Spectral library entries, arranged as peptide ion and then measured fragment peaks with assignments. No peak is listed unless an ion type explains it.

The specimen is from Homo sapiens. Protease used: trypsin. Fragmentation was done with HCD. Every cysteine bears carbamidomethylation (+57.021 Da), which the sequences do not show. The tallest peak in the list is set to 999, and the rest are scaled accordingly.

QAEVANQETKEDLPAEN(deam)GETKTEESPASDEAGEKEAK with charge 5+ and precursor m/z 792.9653
129.102:893 (y1-H2O)
130.086:235 (y1-NH3)
141.102:359 (internal PA-CO)
147.112:202 (y1)
169.097:620 (internal PA)
172.108:564 (a2)
183.076:354 (b2-NH3)
200.102:332 (b2)
201.123:220 (y2-NH3)
218.150:671 (y2)
245.076:254 (internal ED)
256.127:168 (internal SPA)
298.139:438 (internal PAE)
311.135:267 (b3-H2O)
312.119:661 (b3-NH3)
329.144:302 (b3)
366.698:214 (y7^2)
371.156:183 (internal PASD)
410.202:380 (b4-H2O)
411.187:413 (b4-NH3)
413.166:236 (internal PAEN(deam))
431.218:205 (y8^2)
475.286:320 (y4)
481.240:246 (b5-H2O)
486.255:253 (internal KEDL)
488.730:183 (y9^2)
489.234:204 (y9^2 isotope)
500.197:177 (internal PASDE)
532.246:210 (y10^2)
587.303:264 (y5-NH3)
599.230:190 (internal PAEN(deam)GE)
607.284:235 (y12-H2O^2)
616.292:371 (y12^2)
661.350:949 (y6)
663.299:475 (b12-H2O^2)
719.841:241 (b13-H2O^2)
724.336:270 (y14^2)
732.390:999 (y7)
780.347:144 (y15-NH3^2)
788.849:141 (y15^2)
803.354:189 (y23^3)
835.707:668 (y24^3)
839.374:216 (y16^2)
844.405:190 (y8-NH3)
852.382:246 (b8-H2O)
861.426:360 (y8)
903.415:141 (y17^2)
953.441:142 (b9-H2O)
958.444:172 (y9-H2O)
976.456:436 (y9)
1038.469:216 (y20-NH3^2)
1046.982:224 (y20^2)
1063.493:618 (y10)
1069.976:227 (b20-NH3^2)
1095.984:249 (y21-NH3^2)
1104.492:562 (y21^2)
1134.528:371 (y11)
1160.008:203 (y22-H2O^2)
1169.012:420 (y22^2)
1204.529:301 (y23^2)
1231.574:661 (y12)
1253.061:391 (y24^2)
1318.612:183 (y13)
1326.595:500 (b12-NH3)
1439.673:373 (b13-NH3)
1677.751:258 (y16)
Estimated probability: 0.99

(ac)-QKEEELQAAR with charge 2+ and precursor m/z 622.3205
175.120:78 (y1)
246.157:81 (y2)
259.092:38 (internal EE)
282.146:199 (b2-NH3)
299.172:73 (b2)
317.194:148 (y3)
370.127:17 (internal EEE-H2O)
388.136:17 (internal EEE)
411.189:114 (b3-NH3)
428.215:14 (b3)
445.253:188 (y4)
540.233:72 (b4-NH3)
558.339:130 (y5)
613.315:999 (precursor-H2O^2)
669.276:64 (b5-NH3)
687.381:115 (y6)
782.359:41 (b6-NH3)
816.424:145 (y7)
928.445:16 (y8-NH3)
945.465:256 (y8)
981.460:25 (b8-NH3)
Estimated probability: 0.95

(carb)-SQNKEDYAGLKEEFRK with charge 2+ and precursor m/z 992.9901
241.093:175 (b2-H2O)
243.108:46 (internal QN)
243.145:388 (internal NK)
259.103:54 (b2)
303.212:135 (y2)
356.119:51 (b3-NH3)
450.282:537 (y3)
484.221:76 (b4-NH3)
487.213:59 (internal NKED)
579.329:367 (y4)
612.279:57 (b5-H2O)
613.261:248 (b5-NH3)
630.292:70 (b5)
708.370:439 (y5)
728.286:169 (b6-NH3)
733.862:52 (y12-H2O^2)
742.871:121 (y12^2)
745.306:146 (b6)
806.920:148 (y13^2)
807.426:239 (y13^2 isotope)
836.466:394 (y6)
855.413:174 (y14-NH3^2)
863.944:159 (y14^2)
910.940:61 (b15-H2O^2)
919.447:164 (y15-NH3^2)
949.534:276 (y7)
984.482:600 (precursor-NH3^2)
988.573:49 (y8-H2O)
1006.565:734 (y8)
1077.603:582 (y9)
1223.640:164 (y10-NH3)
1240.666:999 (y10)
1338.652:167 (y11-NH3)
1355.701:751 (y11)
1466.736:139 (y12-H2O)
1467.723:157 (y12-NH3)
1484.739:759 (y12)
1612.831:153 (y13)
1726.884:56 (y14)
Estimated probability: 0.99